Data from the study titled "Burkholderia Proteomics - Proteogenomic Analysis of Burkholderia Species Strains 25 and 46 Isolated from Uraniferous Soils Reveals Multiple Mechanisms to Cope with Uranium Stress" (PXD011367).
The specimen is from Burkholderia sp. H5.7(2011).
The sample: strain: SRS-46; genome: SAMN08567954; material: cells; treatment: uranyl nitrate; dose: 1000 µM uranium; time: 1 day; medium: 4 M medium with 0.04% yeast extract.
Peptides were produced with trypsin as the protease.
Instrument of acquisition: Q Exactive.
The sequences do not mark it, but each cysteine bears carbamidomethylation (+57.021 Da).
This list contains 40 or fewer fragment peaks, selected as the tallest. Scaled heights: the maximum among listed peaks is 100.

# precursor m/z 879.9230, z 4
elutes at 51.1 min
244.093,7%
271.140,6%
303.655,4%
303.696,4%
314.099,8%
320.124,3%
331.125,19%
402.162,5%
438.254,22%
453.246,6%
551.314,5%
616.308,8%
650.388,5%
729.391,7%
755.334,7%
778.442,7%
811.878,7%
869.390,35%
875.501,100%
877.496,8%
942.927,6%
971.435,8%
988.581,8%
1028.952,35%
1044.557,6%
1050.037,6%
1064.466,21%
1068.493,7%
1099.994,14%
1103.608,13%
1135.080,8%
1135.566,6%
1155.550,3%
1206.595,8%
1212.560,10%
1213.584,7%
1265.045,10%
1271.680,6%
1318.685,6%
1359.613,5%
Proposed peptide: STVEAEEAHHLM[Oxidation]SALDFGDAASQDIPGAVQYLK
Confidence: 90%
Theoretical neutral mass: 3515.6515 Da
Bond coverage: 15 of 32
Measured neutral mass: 3515.663 Da
Order not shown by the fragments: S1-H10, L11-A14, S22-Q23, G27-A28, Q30-K33
Interpreted peaks:
m/z 551.314: y4
m/z 650.388: y5
m/z 778.442: y7
m/z 875.501: y8
m/z 438.254: y8^2+
m/z 988.581: y9
m/z 1103.608: y10
m/z 1318.685: y12
m/z 1213.584: y23^2+
m/z 755.334: b14^2+
m/z 811.878: b15^2+
m/z 869.390: b16^2+
m/z 942.927: b17^2+
m/z 971.435: b18^2+
m/z 1028.952: b19^2+
m/z 1064.466: b20^2+
m/z 1099.994: b21^2+
m/z 1265.045: b24^2+
m/z 244.093: internal QD
m/z 320.124: internal DFG
m/z 331.125: internal SQD
m/z 402.162: internal ASQD
m/z 453.246: internal PGAVQ
m/z 616.308: internal PGAVQY